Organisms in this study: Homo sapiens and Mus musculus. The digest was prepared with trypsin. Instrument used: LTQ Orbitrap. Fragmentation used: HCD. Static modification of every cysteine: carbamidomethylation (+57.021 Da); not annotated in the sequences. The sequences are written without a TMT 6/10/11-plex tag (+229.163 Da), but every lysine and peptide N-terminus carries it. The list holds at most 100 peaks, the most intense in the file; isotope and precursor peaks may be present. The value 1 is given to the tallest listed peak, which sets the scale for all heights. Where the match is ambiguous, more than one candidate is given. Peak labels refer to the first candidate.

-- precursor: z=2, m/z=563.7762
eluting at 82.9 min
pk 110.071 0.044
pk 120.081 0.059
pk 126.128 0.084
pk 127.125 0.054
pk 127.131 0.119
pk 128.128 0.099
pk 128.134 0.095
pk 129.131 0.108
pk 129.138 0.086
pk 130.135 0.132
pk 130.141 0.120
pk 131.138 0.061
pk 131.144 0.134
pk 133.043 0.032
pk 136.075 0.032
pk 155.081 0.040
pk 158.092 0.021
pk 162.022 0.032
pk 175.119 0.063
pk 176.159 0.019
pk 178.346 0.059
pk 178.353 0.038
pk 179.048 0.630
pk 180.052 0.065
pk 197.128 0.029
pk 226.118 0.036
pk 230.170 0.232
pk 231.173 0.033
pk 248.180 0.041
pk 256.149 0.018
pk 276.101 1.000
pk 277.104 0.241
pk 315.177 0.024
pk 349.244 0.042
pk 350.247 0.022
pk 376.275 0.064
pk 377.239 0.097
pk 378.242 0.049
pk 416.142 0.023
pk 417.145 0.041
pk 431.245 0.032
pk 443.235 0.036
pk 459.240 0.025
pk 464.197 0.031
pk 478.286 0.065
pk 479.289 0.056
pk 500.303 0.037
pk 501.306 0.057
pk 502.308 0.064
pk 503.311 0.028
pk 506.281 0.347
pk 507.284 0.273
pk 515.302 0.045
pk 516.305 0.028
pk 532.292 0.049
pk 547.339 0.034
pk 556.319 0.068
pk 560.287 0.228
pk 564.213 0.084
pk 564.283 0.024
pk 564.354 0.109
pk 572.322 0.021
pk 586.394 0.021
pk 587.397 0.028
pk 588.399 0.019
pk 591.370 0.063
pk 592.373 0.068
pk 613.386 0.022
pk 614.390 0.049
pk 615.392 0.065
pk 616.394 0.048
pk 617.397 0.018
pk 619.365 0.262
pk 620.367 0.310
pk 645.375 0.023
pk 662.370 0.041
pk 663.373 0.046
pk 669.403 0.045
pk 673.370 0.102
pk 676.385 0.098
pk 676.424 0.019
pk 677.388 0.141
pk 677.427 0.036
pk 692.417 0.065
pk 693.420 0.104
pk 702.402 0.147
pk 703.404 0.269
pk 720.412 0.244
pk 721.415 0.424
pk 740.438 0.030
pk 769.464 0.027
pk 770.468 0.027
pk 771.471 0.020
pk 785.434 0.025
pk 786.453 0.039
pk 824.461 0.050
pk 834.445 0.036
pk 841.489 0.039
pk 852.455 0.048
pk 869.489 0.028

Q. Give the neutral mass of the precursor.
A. Neutral mass = 2 × (m/z − 1.00728) = 1125.538 Da.

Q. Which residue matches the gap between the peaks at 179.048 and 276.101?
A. Gap: 97.053 | Match: proline (P) | Residue mass: 97.053

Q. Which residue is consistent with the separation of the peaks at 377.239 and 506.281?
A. The gap equals 129.042 and corresponds to glutamate (E), which has a residue mass of 129.043.

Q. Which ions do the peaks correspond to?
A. 179.048 is y1 +C, 276.101 is y2 +P, 377.239 is b1 +F, 506.281 is b2 +E, 619.365 is b3 +L, 720.412 is b4 +T, 702.402 is b4-H2O, 349.244 is a1, 478.286 is a2, 591.370 is a3, 692.417 is a4, 443.235 is internal LTMP, 120.081 is immonium F, 133.043 is immonium C(cam), 230.170 is cleaved tag, 126.128 is reporter ion, 127.125 is reporter ion, 127.131 is reporter ion, 128.128 is reporter ion, 128.134 is reporter ion, 129.131 is reporter ion, 129.138 is reporter ion, 130.135 is reporter ion, 130.141 is reporter ion, 131.138 is reporter ion, 131.144 is reporter ion, 180.052 is y1 13C, 231.173 is cleaved tag 13C, 277.104 is y2 13C, 350.247 is a1 13C, 378.242 is b1 13C

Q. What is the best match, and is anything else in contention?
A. FELTMPC (0.95)

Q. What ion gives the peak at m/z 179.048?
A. m/z 179.048: y1, the last residue (C), charge 1+.

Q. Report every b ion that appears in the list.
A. b1, b2, b3 and b4.

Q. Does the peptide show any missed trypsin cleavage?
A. No missed cleavages.

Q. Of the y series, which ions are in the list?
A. y1 and y2.